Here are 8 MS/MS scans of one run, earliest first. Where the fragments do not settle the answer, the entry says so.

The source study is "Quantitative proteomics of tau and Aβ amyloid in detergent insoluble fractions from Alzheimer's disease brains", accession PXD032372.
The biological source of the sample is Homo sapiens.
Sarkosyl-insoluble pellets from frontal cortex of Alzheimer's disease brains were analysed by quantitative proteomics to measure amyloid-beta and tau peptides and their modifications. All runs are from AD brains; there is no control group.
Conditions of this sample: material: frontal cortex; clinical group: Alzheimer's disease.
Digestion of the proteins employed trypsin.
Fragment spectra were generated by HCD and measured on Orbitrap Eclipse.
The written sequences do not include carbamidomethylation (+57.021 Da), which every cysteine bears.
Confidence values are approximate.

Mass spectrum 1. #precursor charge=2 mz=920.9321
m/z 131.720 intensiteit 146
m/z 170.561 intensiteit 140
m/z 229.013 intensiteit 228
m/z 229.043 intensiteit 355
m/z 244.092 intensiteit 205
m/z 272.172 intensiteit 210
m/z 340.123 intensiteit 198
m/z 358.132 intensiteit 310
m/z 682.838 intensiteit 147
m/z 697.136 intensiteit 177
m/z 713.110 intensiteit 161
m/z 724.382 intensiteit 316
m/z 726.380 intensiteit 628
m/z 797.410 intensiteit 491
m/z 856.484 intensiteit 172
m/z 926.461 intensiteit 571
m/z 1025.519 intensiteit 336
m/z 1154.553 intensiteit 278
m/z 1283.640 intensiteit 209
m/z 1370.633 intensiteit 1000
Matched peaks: 272.172 -> y2 +PR; 726.380 -> y6; 797.410 -> y7 +A; 926.461 -> y8 +E; 1025.519 -> y9 +V; 1154.553 -> y10 +E; 1370.633 -> y12 +SE; 244.092 -> b2 +EN; 358.132 -> b3 +N; 340.123 -> b3-H2O
Candidate sequences:
1. ENNISEEVEAPEVEPR	99%
PTMs: none
Precursor mass error: +0.5 ppm
From protein: mRNA (2'-O-methyladenosine-N(6)-)-methyltransferase (PCIF1, Q9H4Z3)
Neutral mass: 1839.850 Da

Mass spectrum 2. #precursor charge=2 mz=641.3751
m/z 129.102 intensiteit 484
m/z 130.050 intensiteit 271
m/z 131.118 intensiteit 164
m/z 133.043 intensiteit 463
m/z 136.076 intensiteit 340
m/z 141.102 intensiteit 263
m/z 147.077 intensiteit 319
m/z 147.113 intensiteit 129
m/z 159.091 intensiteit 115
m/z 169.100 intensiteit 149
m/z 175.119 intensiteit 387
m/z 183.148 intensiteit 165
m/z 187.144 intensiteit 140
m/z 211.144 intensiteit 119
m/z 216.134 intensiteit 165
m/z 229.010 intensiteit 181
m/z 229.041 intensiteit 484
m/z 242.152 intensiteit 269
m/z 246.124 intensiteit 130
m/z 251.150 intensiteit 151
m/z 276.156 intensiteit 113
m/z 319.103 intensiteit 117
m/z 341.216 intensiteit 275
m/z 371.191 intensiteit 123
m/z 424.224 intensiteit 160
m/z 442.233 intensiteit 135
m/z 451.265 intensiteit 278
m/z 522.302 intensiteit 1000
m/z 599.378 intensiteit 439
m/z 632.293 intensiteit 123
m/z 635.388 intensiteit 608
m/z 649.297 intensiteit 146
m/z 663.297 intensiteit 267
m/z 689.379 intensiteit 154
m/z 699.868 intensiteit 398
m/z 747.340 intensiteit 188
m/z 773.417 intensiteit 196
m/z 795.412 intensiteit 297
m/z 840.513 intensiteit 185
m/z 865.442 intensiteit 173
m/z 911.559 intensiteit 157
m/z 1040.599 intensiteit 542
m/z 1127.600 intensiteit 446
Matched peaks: 147.113 -> y1 +K; 276.156 -> y2 +E; 599.378 -> y5 +PIL; 840.513 -> y7 +LQ; 911.559 -> y8 +A; 1040.599 -> y9 +E; 242.152 -> b2 +LQ; 371.191 -> b3 +E; 442.233 -> b4 +A; 129.102 -> y1-H2O; 424.224 -> b4-H2O
Candidate sequences:
1. LQEALQPILEK	99%
PTMs: none
Precursor mass error: +1.3 ppm
From protein: Regulator of G-protein signaling 14 (RGS14, O43566)
Neutral mass: 1280.736 Da

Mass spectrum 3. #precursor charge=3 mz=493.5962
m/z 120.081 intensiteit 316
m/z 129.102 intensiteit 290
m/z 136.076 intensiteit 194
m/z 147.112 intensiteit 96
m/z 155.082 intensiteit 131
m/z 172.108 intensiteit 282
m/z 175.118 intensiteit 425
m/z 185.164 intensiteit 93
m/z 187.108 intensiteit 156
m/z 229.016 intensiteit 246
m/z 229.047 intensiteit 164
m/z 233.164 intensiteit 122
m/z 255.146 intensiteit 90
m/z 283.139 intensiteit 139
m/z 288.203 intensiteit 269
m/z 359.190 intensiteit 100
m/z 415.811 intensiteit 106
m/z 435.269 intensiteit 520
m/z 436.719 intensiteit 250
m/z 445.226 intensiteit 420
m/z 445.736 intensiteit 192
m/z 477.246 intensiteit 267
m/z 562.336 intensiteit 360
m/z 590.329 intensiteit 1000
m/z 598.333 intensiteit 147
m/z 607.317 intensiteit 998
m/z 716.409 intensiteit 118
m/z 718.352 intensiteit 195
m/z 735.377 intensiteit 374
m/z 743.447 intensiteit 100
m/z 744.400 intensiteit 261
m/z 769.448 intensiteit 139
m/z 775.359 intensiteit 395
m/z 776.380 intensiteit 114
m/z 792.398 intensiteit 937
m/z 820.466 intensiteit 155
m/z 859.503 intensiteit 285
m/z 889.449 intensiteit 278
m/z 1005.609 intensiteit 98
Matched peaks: 175.118 -> y1 +R; 288.203 -> y2 +L; 435.269 -> y3 +F; 607.317 -> y5 +GD; 735.377 -> y6 +Q; 792.398 -> y7 +G; 889.449 -> y8 +P; 445.226 -> y8++; 477.246 -> b5; 590.329 -> b6 +L; 744.400 -> b8 +PG; 718.352 -> y6-NH3; 359.190 -> y6-H2O++; 436.719 -> y8-NH3++; 255.146 -> b3-H2O; 562.336 -> a6; 716.409 -> a8; 155.082 -> internal PG; 283.139 -> internal PGQ; 120.081 -> imm. F
Candidate sequences:
1. KGSFGLPGQGDFLR	99%
PTMs: none
Precursor mass error: -0.7 ppm
From protein: Membrane-associated phosphatidylinositol transfer protein 2 (PITPNM2, Q9BZ72)
Neutral mass: 1477.767 Da

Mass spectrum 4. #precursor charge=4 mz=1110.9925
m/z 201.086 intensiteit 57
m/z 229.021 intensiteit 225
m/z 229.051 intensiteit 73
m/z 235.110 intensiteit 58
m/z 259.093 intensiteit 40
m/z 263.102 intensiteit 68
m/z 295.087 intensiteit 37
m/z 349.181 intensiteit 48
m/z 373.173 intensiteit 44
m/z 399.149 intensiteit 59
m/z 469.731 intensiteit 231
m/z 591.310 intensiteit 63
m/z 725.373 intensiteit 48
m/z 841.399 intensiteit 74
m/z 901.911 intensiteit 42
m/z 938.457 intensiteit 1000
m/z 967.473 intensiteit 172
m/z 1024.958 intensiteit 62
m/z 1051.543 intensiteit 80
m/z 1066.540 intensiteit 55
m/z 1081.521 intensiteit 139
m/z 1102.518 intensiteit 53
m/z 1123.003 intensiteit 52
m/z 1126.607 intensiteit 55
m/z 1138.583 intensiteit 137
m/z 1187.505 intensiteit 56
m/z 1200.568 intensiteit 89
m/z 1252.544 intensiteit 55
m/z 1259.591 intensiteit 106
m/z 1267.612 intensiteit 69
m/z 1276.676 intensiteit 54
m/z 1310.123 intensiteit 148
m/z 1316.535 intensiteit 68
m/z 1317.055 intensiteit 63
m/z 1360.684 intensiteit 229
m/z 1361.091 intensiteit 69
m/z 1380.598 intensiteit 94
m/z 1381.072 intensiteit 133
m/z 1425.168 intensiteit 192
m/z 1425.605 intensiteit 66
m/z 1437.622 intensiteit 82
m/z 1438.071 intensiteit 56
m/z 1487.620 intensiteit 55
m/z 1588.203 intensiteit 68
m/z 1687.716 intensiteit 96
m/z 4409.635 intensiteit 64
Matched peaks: 349.181 -> y3 +SSR; 591.310 -> y5 +LE; 841.399 -> y7 +SY; 938.457 -> y8 +P; 469.731 -> y8++; 1051.543 -> y9 +L; 1138.583 -> y10 +S; 1267.612 -> y11 +E; 263.102 -> b2 +DF; 1200.568 -> b10; 1487.620 -> b25++; 235.110 -> a2; 201.086 -> internal AE; 259.093 -> internal EE
Candidate sequences:
1. DFLPEKHDAFPCSEEQGQQEEEELTAEESLPSYLESSR	90%
PTMs: only the fixed ones
Precursor mass error: -2.0 ppm
From protein: Ankyrin-3 (ANK3, Q12955)
Neutral mass: 4439.941 Da

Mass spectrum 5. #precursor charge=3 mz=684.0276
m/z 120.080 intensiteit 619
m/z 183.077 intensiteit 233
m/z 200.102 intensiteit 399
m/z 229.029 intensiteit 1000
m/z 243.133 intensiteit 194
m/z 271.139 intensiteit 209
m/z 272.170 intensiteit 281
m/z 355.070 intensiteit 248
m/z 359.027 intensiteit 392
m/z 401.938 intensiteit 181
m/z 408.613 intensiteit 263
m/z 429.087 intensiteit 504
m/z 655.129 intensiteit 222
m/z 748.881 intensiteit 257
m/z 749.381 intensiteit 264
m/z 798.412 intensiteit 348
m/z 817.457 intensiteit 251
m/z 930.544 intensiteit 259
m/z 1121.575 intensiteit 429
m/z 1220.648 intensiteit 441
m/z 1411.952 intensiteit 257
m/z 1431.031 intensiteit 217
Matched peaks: 272.170 -> y2 +PR; 1121.575 -> y10; 1220.648 -> y11 +V; 748.881 -> y13++ +EF; 798.412 -> y14++ +V; 200.102 -> b2 +AQ; 271.139 -> b3 +A; 183.077 -> b2-NH3; 120.080 -> imm. F; 749.381 -> y13++ iso1
Candidate sequences:
1. AQAALVEFVEDVNHAAIPR	90%
PTMs: none
Precursor mass error: -1.6 ppm
From protein: Paraneoplastic antigen-like protein 8B (PNMA8B, Q9ULN7)
Neutral mass: 2049.061 Da

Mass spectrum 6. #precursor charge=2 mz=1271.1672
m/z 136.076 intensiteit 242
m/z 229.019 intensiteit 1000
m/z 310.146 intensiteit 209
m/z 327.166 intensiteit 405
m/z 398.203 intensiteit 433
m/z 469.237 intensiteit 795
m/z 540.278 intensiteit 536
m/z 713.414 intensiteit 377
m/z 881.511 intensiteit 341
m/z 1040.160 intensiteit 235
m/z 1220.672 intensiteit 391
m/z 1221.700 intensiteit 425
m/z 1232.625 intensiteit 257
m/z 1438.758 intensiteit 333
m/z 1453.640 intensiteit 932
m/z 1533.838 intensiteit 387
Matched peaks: 713.414 -> y7; 881.511 -> y9 +PA; 1220.672 -> y12 +PEL; 327.166 -> b4; 398.203 -> b5 +A; 469.237 -> b6 +A; 540.278 -> b7 +A
Candidate sequences:
1. [Acetyl]-AAAAAAAVGGQQPSQPELPAPGLALDK	90%
PTMs: acetylation on the N-terminus
Precursor mass error: -1.4 ppm
From protein: E3 ubiquitin-protein ligase UBR3 (UBR3, Q6ZT12)
Neutral mass: 2540.320 Da

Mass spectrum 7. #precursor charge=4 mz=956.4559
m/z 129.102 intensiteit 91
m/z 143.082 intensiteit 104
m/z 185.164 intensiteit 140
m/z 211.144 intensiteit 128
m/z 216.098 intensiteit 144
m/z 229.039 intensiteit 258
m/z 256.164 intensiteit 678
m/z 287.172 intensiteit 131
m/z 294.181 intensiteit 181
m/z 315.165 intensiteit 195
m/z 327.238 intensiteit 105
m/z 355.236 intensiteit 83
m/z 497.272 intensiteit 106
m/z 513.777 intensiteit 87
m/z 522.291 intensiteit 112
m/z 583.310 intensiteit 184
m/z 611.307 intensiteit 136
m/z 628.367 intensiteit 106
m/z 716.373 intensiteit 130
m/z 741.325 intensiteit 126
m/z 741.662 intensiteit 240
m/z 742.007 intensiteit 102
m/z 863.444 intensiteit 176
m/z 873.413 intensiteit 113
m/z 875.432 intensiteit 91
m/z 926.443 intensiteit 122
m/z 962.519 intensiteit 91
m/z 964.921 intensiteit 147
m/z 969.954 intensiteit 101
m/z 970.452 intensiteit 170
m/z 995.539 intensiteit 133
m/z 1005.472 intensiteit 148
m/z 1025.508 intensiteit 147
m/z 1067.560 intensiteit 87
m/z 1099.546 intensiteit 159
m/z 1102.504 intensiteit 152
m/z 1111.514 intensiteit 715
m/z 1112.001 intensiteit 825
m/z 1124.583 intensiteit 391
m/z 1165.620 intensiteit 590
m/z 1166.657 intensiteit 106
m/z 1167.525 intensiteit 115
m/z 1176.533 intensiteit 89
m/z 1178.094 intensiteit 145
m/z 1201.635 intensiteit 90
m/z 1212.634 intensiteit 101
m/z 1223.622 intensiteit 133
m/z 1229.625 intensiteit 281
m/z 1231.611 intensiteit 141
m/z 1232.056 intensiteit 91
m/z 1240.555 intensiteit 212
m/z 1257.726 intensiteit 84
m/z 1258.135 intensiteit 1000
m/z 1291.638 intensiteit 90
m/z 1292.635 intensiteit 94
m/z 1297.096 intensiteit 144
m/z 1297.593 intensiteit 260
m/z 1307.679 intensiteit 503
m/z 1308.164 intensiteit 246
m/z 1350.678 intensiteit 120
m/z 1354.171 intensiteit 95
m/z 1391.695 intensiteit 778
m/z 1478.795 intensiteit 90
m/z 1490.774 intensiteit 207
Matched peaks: 294.181 -> y2 +FK; 522.291 -> y4 +LD; 716.373 -> y6 +GH; 863.444 -> y7 +F; 962.519 -> y8 +V; 1291.638 -> y12; 926.443 -> y17++; 969.954 -> y18++ +S; 1005.472 -> y19++ +A; 1111.514 -> y21++ +PD; 741.325 -> y21+++; 1240.555 -> y23++ +EE; 1297.096 -> y24++ +I; 216.098 -> b3 +TGG; 315.165 -> b4 +V; 628.367 -> b7 +LSL; 129.102 -> y1-H2O; 1102.504 -> y21-H2O++; 1167.525 -> y22-NH3++; 1232.056 -> y23-NH3++; 497.272 -> b6-H2O; 1099.546 -> b11-H2O; 1212.634 -> b12-H2O; 287.172 -> a4; 741.662 -> y21+++ iso1; 970.452 -> y18++ iso1; 1292.635 -> y12 iso1; 1297.593 -> y24++ iso1
Candidate sequences:
1. TGGVLSLIDCTLIEEPDASDDDSKGSGQVFGHLDFK	90%
PTMs: only the fixed ones
Precursor mass error: +0.1 ppm
From protein: Ras-specific guanine nucleotide-releasing factor 2 (RASGRF2, O14827)
Neutral mass: 3821.794 Da
Likely co-fragmented peptide: AALVGGTTMIIDHVVPEPGSSLLTSFEK (3+), giving 143.082 -> b2; 256.164 -> b3; 355.236 -> b4; 611.307 -> y5; 1165.620 -> y11; 1490.774 -> y14

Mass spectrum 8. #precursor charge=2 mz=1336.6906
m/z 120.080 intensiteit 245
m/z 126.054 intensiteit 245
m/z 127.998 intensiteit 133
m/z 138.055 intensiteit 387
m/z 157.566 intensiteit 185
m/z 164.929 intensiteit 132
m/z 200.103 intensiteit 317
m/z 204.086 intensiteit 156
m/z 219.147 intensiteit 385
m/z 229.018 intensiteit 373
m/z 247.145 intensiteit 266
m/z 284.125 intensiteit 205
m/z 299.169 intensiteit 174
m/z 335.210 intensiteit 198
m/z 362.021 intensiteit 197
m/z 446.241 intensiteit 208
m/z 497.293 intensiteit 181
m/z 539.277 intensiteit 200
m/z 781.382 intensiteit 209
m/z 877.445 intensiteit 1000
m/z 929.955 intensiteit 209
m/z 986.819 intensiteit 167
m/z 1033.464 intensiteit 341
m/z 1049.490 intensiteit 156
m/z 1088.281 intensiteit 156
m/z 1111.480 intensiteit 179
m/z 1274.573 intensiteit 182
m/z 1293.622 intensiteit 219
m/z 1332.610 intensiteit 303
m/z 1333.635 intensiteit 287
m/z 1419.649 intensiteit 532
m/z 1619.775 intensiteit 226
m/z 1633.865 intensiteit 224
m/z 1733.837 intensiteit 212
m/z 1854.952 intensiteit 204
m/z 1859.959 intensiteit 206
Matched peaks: 497.293 -> y5; 877.445 -> y9; 1049.490 -> y11 +GD; 1332.610 -> y14 +PAD; 1419.649 -> y15 +S; 1619.775 -> y17 +TV; 284.125 -> internal PAD
Candidate sequences:
1. VLLSLAEDVLTVSPADGDPGPEPGAPR	60%
Neutral mass: 2671.367 Da